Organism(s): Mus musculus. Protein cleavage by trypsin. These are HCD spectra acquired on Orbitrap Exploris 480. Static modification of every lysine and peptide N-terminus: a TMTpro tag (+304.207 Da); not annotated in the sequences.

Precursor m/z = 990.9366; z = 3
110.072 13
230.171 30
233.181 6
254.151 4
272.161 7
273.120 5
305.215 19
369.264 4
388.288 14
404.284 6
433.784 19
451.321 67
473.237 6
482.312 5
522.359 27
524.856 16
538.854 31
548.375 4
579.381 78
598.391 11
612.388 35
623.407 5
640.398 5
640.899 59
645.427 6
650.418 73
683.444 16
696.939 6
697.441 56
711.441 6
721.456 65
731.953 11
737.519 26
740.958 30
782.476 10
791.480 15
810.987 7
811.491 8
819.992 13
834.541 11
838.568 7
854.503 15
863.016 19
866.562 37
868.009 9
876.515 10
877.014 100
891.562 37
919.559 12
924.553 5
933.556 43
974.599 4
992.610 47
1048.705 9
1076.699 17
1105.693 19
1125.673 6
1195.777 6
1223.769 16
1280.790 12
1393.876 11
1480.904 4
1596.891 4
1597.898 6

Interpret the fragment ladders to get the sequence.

The precursor at m/z 990.9366 with charge 3+ has a neutral mass of 2969.788 Da.

y-ion ladder, read starting at the C-terminus, from H2O plus a proton (19.018):
y1 451.321: +432.303 = K(+304.21)
y2 522.359: +71.038 = A
y3 579.381: +57.022 = G
y4 650.418: +71.037 = A
y5 721.456: +71.038 = A
y6 834.541: +113.085 = L/I
y7 891.562: +57.021 = G
y8 992.610: +101.048 = T
y9 1105.693: +113.083 = L/I
Intact peptide (MH+) less the final y ion: 1865.10 = a gap (residues unknown)

b series read N-terminus first; origin at a proton (1.007):
b1 737.519: +736.512 = K(+304.21) with the terminal +304.21
b2 866.562: +129.043 = E
b4 1076.699: +210.137 = possibly L/I + P (order not shown)
b5 1223.769: +147.070 = F
b6 1280.790: +57.021 = G
b7 1393.876: +113.086 = L/I
b8 1480.904: +87.028 = S

Joining the ladders at b 1480.904 and y 1105.693: 385.21 = a gap (residues unknown)

From these steps alone: KE[210.137 Da]FGLS[385.21 Da]LTGLAAGAK. L stands for leucine or isoleucine, which have the same mass.

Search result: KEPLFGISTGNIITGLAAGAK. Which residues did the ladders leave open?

210.137 = PL (calculated 210.137)
385.21 = TGNI (calculated 385.196)
The peptide's calculated mass is 2969.774 Da.

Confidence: high
Peak assignments: internal-ITG-H2O 254.151 | internal-ITG 272.161 | internal-TGN 273.120 | whole tag 305.215 | b1^2 369.264 | b2^2 433.784 | y1 451.321 | b3^2 482.312 | y2 522.359 | b4^2 538.854 | y3 579.381 | b5^2 612.388 | b6^2 640.899 | y4 650.418 | b7^2 697.441 | y5 721.456 | b8-H2O^2 731.953 | b1 737.519 | b8^2 740.958 | b9-H2O^2 782.476 | b9^2 791.480 | b10-H2O^2 810.987 | b10-H2O^2 iso1 811.491 | b10^2 819.992 | y6 834.541 | a2 838.568 | b2 866.562 | b11-H2O^2 868.009 | b11^2 877.014 | y7 891.562 | b12-H2O^2 924.553 | b12^2 933.556 | y8-H2O 974.599 | y8 992.610 | a4 1048.705 | b4 1076.699 | y9 1105.693 | b16^2 1125.673 | a5 1195.777 | b5 1223.769 | b6 1280.790 | b7 1393.876 | b8 1480.904